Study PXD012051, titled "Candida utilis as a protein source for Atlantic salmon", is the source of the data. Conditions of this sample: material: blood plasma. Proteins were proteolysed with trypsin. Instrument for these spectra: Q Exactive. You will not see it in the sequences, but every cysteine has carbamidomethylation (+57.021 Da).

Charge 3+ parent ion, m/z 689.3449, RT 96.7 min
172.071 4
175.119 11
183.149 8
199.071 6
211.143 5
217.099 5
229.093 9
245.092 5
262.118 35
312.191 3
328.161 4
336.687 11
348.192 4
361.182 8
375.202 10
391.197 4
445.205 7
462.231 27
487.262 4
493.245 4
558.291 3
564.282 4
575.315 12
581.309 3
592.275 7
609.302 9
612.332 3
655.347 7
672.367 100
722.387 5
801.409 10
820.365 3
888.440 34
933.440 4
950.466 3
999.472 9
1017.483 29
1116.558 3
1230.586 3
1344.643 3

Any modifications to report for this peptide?
Nope.

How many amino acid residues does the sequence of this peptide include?
The peptide has 19 residues.

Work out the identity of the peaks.
172.07  int. NG
175.12  y1
183.15  int. PL-CO
211.14  int. PL
229.09  int. NGG
245.09  b2-NH3
262.12  b2
312.19  int. PLT
328.16  int. NGGV
336.69  y6++
348.19  int. IYA
361.18  y3
375.20  b3
391.20  int. NIY
445.21  y4-NH3
462.23  y4
558.29  y5-NH3
575.32  y5
581.31  a5
592.28  b5-NH3
609.30  b5
655.35  y6-NH3
672.37  y6
722.39  b6
801.41  y7
888.44  y8
933.44  b9-NH3
950.47  b9
999.47  y9-H2O
1017.48  y9
1116.56  y10
1230.59  y12
1344.64  y13

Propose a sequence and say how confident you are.
FNIYAINGGVESEPLTGER
Estimated probability: 0.99

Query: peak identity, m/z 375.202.
Ion: b3. m/z: 375.202. Corresponds to the first 3 residues (FNI), charge 1+.

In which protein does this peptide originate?
Fibronectin (LOC106593628, A0ABM3D587), residues 984 to 1002 (other genes whose proteins hold it: 1).